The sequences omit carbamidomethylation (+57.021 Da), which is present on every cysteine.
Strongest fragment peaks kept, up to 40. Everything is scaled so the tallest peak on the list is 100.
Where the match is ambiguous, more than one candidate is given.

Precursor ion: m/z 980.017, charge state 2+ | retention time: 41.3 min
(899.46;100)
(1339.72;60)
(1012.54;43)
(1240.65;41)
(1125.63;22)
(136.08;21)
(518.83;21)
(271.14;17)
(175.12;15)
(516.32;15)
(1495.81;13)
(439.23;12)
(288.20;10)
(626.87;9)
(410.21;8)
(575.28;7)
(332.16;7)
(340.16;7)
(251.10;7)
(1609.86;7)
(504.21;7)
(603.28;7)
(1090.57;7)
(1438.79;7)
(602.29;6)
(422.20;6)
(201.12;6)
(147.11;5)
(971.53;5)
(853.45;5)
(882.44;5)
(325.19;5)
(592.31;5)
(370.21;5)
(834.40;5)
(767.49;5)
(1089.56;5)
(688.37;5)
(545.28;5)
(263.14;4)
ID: no reliable match
Observed mass: 1958.019 Da

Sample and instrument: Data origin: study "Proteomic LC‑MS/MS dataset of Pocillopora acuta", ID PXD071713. The material is from Pocillopora acuta. Recorded for this sample: material: whole larvae (pool of 10); time: stage 4 settler. The protease here was trypsin. MS/MS on Q Exactive HF, fragmentation by HCD.